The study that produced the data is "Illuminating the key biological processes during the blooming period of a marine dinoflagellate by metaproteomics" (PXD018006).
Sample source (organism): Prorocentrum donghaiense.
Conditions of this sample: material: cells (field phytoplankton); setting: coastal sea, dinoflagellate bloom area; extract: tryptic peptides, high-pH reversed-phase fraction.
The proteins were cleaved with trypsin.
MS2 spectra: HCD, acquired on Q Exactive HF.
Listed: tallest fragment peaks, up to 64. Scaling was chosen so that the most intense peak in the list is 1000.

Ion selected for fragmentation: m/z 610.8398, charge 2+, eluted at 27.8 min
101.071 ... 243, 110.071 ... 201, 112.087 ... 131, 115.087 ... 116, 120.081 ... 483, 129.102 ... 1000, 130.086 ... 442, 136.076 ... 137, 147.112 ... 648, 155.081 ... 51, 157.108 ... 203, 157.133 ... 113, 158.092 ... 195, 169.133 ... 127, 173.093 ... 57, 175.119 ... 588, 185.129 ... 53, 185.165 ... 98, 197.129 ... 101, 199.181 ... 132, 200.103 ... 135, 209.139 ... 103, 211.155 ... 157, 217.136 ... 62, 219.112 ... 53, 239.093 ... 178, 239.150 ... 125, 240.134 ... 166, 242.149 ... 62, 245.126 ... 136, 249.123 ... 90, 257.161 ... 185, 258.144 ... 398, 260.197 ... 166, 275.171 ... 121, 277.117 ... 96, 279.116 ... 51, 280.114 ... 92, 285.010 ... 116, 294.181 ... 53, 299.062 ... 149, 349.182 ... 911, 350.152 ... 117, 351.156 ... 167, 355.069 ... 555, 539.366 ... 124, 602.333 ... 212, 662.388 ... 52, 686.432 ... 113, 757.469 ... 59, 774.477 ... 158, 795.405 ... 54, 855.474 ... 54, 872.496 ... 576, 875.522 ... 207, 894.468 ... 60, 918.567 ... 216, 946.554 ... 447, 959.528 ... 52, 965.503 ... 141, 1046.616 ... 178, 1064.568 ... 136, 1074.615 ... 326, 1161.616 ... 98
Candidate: RVAVLFADSSR (confidence 99%)
PTMs: none | Elemental formula: C53H89N17O16 | Monoisotopic mass: 1219.6673 Da | Error: -1.9 ppm | Matched intensity: 32% | Cleavages seen: 10 of 10 | Precursor neutral mass: 1219.665 Da | Order not shown by the fragments: none
Matched peaks:
101.071 ... 243 unknown, 110.071 ... 201 unknown, 112.087 ... 131 immonium R-NH3, 115.087 ... 116 unknown, 120.081 ... 483 immonium F, 129.102 ... 1000 unknown, 130.086 ... 442 unknown, 136.076 ... 137 unknown, 147.112 ... 648 unknown, 155.081 ... 51 unknown, 157.108 ... 203 y1-H2O, 157.133 ... 113 unknown, 158.092 ... 195 y1-NH3, 169.133 ... 127 unknown, 173.093 ... 57 unknown, 175.119 ... 588 y1, 185.129 ... 53 unknown, 185.165 ... 98 unknown, 197.129 ... 101 unknown, 199.181 ... 132 unknown, 200.103 ... 135 unknown, 209.139 ... 103 unknown, 211.155 ... 157 unknown, 217.136 ... 62 unknown, 219.112 ... 53 unknown, 239.093 ... 178 unknown, 239.150 ... 125 b2-NH3, 240.134 ... 166 unknown, 242.149 ... 62 unknown, 245.126 ... 136 y2-NH3, 249.123 ... 90 unknown, 257.161 ... 185 unknown, 258.144 ... 398 unknown, 260.197 ... 166 unknown, 275.171 ... 121 unknown, 277.117 ... 96 unknown, 279.116 ... 51 unknown, 280.114 ... 92 unknown, 285.010 ... 116 unknown, 294.181 ... 53 unknown, 299.062 ... 149 unknown, 349.182 ... 911 y3, 350.152 ... 117 unknown, 351.156 ... 167 unknown, 355.069 ... 555 unknown, 539.366 ... 124 b5, 602.333 ... 212 unknown, 662.388 ... 52 unknown, 686.432 ... 113 b6, 757.469 ... 59 b7, 774.477 ... 158 unknown, 795.405 ... 54 y7, 855.474 ... 54 b8-NH3, 872.496 ... 576 b8, 875.522 ... 207 unknown, 894.468 ... 60 y8, 918.567 ... 216 unknown, 946.554 ... 447 unknown, 959.528 ... 52 b9, 965.503 ... 141 y9, 1046.616 ... 178 unknown, 1064.568 ... 136 y10, 1074.615 ... 326 unknown, 1161.616 ... 98 unknown